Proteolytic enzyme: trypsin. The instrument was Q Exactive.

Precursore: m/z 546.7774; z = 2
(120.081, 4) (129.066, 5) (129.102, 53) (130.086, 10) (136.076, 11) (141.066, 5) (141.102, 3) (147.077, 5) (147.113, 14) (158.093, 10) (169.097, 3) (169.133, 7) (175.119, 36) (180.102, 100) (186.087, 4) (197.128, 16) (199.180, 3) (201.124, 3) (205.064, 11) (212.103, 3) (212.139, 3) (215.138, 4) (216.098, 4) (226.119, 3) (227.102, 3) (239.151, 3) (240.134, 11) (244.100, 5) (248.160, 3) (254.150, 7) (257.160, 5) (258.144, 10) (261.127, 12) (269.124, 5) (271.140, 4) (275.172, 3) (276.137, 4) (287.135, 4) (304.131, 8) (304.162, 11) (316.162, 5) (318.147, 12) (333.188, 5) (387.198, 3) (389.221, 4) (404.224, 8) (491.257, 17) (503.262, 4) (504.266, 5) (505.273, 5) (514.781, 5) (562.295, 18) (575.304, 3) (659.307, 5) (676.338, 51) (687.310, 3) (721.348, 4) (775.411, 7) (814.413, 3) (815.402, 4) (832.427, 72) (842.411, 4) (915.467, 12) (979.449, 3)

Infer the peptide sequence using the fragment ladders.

The precursor ion at m/z 546.7774 carries charge 2+, so its neutral mass is 1091.540 Da.

y ions in order from the C-terminus, measured from water plus a proton (19.018):
y1 175.119: +156.101 = R
y3 333.188: +158.069 = a gap that fits A + S, or G + T (order open)
y4 404.224: +71.036 = A
y5 491.257: +87.033 = S
y6 562.295: +71.038 = A
y7 676.338: +114.043 = N
y8 775.411: +99.073 = V
y9 832.427: +57.016 = G
MH+ exceeds the last y ion by 260.12, corresponding to a gap that fits L/I + M(+15.99), or P + Y (order open)

b ions in order from the N-terminus, measured from a proton (1.007):
b2 261.127: +260.120 = a gap that fits L/I + M(+15.99), or P + Y (order open)
b3 318.147: +57.020 = G

Putting the steps together: [260.120]GVNASA[158.069]R. This is not a full sequence.

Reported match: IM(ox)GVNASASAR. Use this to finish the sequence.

IM(ox) weighs 260.119, for the gap of 260.120.
SA weighs 158.069, for the gap of 158.069.
The peptide's calculated mass is 1091.539 Da.

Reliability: 0.99
Annotation: 158.093 y1-NH3+, 175.119 y1+, 197.128 b2-CH4SO+, 254.150 b3-CH4SO+, 261.127 b2+, 271.140 internal-GVN, 304.131 internal-M(ox)GV, 316.162 y3-NH3+, 318.147 b3+, 333.188 y3+, 387.198 y4-NH3+, 404.224 y4+, 491.257 y5+, 514.781 precursor-CH4SO++, 562.295 y6+, 659.307 y7-NH3+, 676.338 y7+, 775.411 y8+, 814.413 y9-H2O+, 815.402 y9-NH3+, 832.427 y9+, 915.467 y10-CH4SO+